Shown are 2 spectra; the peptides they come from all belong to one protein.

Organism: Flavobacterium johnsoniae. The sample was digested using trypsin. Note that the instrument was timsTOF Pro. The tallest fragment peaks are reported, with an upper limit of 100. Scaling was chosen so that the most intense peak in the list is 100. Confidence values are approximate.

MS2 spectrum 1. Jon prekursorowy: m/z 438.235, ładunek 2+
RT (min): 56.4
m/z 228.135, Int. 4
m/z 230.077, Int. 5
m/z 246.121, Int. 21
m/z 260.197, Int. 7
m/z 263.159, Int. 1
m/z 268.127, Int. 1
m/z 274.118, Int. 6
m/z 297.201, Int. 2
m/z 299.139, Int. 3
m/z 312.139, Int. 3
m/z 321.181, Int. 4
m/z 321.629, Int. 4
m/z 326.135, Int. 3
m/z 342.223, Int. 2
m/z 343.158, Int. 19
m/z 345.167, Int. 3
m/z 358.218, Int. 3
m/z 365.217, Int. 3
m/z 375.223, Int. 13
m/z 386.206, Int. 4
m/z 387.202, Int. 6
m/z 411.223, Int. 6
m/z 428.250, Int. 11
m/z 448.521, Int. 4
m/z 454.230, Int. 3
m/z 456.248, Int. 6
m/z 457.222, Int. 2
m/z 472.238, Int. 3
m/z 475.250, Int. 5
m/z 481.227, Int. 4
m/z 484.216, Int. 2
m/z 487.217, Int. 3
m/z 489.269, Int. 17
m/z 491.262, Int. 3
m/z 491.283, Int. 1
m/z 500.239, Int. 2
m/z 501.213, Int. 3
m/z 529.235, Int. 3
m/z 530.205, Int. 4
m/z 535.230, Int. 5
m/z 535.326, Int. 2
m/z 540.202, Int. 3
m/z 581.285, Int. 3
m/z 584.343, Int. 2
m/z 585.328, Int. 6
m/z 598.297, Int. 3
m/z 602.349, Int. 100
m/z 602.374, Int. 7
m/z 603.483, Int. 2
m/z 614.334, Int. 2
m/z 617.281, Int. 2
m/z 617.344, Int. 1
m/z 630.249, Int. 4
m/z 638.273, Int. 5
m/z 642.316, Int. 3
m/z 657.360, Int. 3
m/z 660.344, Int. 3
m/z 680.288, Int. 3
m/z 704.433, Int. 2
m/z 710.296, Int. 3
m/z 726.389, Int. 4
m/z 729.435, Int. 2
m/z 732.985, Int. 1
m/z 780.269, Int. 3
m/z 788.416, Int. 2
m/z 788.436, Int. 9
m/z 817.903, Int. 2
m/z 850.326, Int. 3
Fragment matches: 260.197 is y2, 375.223 is y3, 489.269 is y4, 602.349 is y5, 788.436 is y6, 274.118 is b2, 387.202 is b3, 472.238 is y4-17, 584.343 is y5-18, 585.328 is y5-17, 386.206 is y6-17^2, 484.216 is b4-17, 246.121 is a2, 228.135 is int(LN), 230.077 is int(ND), 343.158 is int(LND), 529.235 is int(WLND)
Rank 1: SWLNDLK
How sure: very high

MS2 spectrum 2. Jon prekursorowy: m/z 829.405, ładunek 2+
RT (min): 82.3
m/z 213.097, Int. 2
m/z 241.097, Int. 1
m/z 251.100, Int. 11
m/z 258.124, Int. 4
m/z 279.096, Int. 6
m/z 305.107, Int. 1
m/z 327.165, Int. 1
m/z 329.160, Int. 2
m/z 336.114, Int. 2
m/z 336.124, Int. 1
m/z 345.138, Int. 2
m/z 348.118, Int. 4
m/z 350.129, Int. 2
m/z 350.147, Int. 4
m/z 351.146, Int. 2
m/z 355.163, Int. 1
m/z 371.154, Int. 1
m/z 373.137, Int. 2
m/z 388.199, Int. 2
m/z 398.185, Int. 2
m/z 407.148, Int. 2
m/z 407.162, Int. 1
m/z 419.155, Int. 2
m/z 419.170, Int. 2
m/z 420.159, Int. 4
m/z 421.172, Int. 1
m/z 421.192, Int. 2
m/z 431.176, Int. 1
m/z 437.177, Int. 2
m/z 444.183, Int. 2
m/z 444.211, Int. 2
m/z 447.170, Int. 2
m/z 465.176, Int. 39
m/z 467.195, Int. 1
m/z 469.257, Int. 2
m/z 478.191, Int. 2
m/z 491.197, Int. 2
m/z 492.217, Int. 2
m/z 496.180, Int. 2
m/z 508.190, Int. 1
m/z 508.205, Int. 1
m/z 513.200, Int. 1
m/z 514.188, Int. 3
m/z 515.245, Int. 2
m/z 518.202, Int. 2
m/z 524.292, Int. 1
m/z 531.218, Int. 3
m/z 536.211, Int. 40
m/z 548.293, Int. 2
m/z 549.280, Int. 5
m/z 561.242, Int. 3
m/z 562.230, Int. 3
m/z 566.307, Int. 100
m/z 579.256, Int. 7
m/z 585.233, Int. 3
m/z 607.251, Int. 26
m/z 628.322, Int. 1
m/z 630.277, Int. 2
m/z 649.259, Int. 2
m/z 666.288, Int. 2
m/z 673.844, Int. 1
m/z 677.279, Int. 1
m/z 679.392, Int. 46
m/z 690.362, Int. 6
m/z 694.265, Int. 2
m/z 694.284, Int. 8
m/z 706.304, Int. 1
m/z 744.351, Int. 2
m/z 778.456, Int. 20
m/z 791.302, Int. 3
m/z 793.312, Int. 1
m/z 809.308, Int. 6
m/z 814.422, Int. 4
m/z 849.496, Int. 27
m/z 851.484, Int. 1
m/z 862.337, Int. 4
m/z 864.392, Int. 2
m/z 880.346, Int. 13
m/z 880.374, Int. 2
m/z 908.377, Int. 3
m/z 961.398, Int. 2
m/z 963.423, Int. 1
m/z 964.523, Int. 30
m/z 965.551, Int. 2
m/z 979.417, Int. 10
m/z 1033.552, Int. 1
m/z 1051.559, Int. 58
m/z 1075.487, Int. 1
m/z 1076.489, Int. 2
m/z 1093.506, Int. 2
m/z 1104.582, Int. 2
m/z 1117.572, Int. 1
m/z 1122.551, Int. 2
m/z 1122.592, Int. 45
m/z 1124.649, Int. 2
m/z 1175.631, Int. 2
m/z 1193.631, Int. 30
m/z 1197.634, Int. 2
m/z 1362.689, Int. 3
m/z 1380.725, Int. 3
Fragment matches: 469.257 is y3, 566.307 is y4, 679.392 is y5, 778.456 is y6, 849.496 is y7, 964.523 is y8, 1051.559 is y9, 1122.592 is y10, 1193.631 is y11, 690.362 is y12^2, 279.096 is b2, 465.176 is b3, 536.211 is b4, 607.251 is b5, 694.284 is b6, 809.308 is b7, 880.346 is b8, 979.417 is b9, 548.293 is y4-18, 549.280 is y4-17, 1033.552 is y9-18, 1104.582 is y10-18, 1175.631 is y11-18, 1362.689 is y12-17, 447.170 is b3-18, 518.202 is b4-18, 791.302 is b7-18, 862.337 is b8-18, 961.398 is b9-18, 251.100 is a2, 437.177 is a3, 579.256 is a5, 666.288 is a6, 258.124 is int(WA), 329.160 is int(WAA), 345.138 is int(AASD), 350.147 is int(YW)
Rank 1: DYWAASDAVLPFFR
How sure: very high

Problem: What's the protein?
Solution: TonB-linked outer membrane protein, SusC/RagA family (SAMN05444388_102376, A0A1M5J463).

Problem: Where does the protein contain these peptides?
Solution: SWLNDLK (675-681), DYWAASDAVLPFFR (953-966).

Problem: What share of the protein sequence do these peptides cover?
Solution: They cover 21 of 1095 residues (2%).